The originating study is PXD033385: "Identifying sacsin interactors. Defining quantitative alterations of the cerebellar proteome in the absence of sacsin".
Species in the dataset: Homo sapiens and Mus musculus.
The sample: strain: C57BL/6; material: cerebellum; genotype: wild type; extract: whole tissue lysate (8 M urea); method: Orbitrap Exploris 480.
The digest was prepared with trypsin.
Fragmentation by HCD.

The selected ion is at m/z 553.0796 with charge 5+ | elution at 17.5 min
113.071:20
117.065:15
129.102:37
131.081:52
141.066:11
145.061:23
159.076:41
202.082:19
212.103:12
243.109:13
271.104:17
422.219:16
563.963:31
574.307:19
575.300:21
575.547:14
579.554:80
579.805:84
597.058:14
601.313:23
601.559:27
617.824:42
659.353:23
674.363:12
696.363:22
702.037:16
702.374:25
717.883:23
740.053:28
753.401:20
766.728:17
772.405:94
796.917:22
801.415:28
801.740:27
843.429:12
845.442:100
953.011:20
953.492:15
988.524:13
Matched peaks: 574.307: y10^2, 617.824: y11^2, 674.363: y12^2, 717.883: y13^2, 753.401: y14^2, 796.917: y15^2, 845.442: y16^2, 563.963: y16^3, 953.011: y18^2, 988.524: y19^2, 659.353: y19^3, 702.037: y20^3, 740.053: y21^3, 772.405: y22^3, 801.415: y23^3, 159.076: b2, 141.066: b2-H2O, 131.081: a2, 117.065: internal-SG-CO, 145.061: internal-SG, 202.082: internal-SGG, 212.103: internal-PN, 243.109: internal-NQ, 702.374: y20^3 iso1
Candidate: ASGGSSPNQASKPSASLSSHNRPPVQGR
Estimated confidence: firm, 99%
Mods: none
Formula: C112H185N41O41
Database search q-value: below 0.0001
Protein's organism: Mus musculus
Precursor neutral mass: 2760.362 Da
Order taken from the database: A1-S2, G3-S5, S11-K12, S19-R28